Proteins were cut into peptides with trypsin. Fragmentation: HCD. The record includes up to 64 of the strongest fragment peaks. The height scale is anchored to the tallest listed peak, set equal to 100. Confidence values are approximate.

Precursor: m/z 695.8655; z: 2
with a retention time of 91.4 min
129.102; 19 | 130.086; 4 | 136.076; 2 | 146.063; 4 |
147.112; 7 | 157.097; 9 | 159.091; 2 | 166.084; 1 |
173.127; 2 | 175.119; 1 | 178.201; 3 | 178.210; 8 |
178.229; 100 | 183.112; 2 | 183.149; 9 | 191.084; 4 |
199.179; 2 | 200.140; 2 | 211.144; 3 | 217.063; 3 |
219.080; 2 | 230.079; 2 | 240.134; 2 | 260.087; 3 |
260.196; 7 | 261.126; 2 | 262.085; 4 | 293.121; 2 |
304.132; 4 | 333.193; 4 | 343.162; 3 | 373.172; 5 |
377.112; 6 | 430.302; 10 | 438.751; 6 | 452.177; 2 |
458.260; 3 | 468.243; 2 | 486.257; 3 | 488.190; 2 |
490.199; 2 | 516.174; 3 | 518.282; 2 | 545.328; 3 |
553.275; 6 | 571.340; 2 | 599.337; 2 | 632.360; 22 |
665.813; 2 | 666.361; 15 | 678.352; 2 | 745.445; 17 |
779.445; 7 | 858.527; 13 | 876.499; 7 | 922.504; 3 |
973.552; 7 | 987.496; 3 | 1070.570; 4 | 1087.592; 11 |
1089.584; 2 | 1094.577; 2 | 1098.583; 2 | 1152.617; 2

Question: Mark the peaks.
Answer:
m/z 147.112: y1
m/z 260.196: y2
m/z 430.302: y4
m/z 545.328: y5
m/z 632.360: y6
m/z 745.445: y7
m/z 858.527: y8
m/z 973.552: y9
m/z 1087.592: y10
m/z 157.097: b2
m/z 304.132: b3
m/z 130.086: y1-NH3
m/z 1070.570: y10-NH3
m/z 240.134: b3-CH4SO
m/z 516.174: b5-NH3
m/z 129.102: a2
m/z 260.087: internal-SDG
m/z 343.162: internal-NDL
m/z 373.172: internal-LSDG
m/z 377.112: internal-M(ox)ND
m/z 490.199: internal-M(ox)NDL

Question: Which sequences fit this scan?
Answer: GVM(ox)NDLLSDGLLK - 99%

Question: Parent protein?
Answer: DNA-directed RNA polymerase I subunit 1 (NRPA1, Q9SVY0), residues 919 to 931; the same sequence is also encoded elsewhere (other genes: 3).

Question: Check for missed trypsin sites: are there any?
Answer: The peptide contains none.

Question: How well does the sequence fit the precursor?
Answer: The computed m/z is 695.8660; the error is therefore -0.7 ppm.